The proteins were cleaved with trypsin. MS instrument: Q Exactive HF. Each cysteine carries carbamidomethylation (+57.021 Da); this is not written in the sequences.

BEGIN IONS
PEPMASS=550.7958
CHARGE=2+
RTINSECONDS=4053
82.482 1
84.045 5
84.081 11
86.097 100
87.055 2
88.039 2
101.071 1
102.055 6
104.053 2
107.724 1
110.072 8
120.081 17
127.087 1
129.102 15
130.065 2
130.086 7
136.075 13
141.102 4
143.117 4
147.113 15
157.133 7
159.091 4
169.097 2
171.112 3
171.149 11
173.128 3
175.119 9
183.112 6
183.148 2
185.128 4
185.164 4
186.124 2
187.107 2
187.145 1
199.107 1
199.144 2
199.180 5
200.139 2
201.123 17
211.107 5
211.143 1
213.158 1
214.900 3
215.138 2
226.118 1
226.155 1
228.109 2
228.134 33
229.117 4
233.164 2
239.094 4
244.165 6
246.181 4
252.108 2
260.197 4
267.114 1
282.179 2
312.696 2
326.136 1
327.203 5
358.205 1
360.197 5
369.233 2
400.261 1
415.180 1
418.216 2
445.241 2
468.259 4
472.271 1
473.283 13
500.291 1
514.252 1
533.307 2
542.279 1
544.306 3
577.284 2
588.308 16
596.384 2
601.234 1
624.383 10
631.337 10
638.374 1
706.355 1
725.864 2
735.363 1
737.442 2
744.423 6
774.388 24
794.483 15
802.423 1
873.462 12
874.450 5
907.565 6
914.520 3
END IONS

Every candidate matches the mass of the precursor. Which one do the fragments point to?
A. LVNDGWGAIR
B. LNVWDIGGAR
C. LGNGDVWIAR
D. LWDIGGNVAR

Answer B: LNVWDIGGAR. Totals of matched b and y ions: 4 for A, 8 for B, 2 for C and 1 for D.

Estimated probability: 99%
Annotation:
175.12  y1
360.20  y4
473.28  y5
588.31  y6
774.39  y7
873.46  y8
228.13  b2
327.20  b3
211.11  b2-NH3
200.14  a2
542.28  p-NH3^2
143.12  int(IG-CO)
171.11  int(IG)
201.12  int(DI-CO)
229.12  int(DI)
86.10  immonium L/I
87.06  immonium N
88.04  immonium D
159.09  immonium W